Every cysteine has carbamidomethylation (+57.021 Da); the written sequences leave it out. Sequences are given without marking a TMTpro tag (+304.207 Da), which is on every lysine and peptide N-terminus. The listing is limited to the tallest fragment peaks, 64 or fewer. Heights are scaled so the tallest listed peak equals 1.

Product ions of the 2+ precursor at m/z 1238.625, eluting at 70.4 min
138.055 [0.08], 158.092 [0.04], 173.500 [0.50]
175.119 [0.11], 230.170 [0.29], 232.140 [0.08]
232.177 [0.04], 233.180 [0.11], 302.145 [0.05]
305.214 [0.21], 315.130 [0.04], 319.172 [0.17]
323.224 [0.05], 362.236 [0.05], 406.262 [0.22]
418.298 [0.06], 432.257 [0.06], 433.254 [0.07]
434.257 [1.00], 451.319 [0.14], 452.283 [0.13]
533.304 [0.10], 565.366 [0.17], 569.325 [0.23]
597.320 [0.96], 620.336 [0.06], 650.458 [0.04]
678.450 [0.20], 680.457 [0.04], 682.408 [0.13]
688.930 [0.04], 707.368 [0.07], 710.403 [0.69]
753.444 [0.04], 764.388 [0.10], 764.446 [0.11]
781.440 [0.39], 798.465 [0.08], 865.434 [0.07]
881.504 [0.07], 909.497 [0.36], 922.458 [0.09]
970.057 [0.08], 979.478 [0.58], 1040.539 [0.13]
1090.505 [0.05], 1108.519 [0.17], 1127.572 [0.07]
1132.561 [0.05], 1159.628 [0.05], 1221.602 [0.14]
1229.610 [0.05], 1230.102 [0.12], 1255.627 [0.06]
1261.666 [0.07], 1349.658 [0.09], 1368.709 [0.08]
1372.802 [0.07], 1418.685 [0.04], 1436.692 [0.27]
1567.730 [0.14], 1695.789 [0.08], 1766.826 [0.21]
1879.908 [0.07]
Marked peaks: 175.119: y1; 232.140: y2; 319.172: y3; 432.257: y4; 533.304: y5; 620.336: y6; 707.368: y7; 764.388: y8; 865.434: y9; 922.458: y10; 979.478: y11; 1108.519: y12; 1221.602: y13; 1349.658: y14; 1436.692: y15; 1567.730: y16; 1695.789: y17; 1766.826: y18; 1879.908: y19; 434.257: b1; 597.320: b2; 710.403: b3; 781.440: b4; 909.497: b5; 1040.539: b6; 1127.572: b7; 1255.627: b8; 1368.709: b9; 158.092: y1-NH3; 302.145: y3-NH3; 1090.505: y12-H2O; 1418.685: y15-H2O; 406.262: a1; 569.325: a2; 682.408: a3; 753.444: a4; 881.504: a5; 1229.610: prec-H2O²⁺; 1230.102: prec-NH3²⁺; 305.214: intact tag
Potential peptides:
#1 EYIAQMSQLEGGTGSSTISGR [probable]
Elemental formula: C97[13C]7H171N27[15N]2O38S
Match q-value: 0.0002
Source protein: Kinase D-interacting substrate of 220 kDa (Kidins220, Q9EQG6)
Position in protein: 1381-1401
Taxon: Rattus norvegicus
Stretches of unproven order: none

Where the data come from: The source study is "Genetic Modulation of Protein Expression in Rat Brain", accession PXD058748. The sample was sourced from Rattus norvegicus. Sample conditions: material: whole brain. The digestion used trypsin. MS2 spectra: HCD, acquired on Orbitrap Fusion.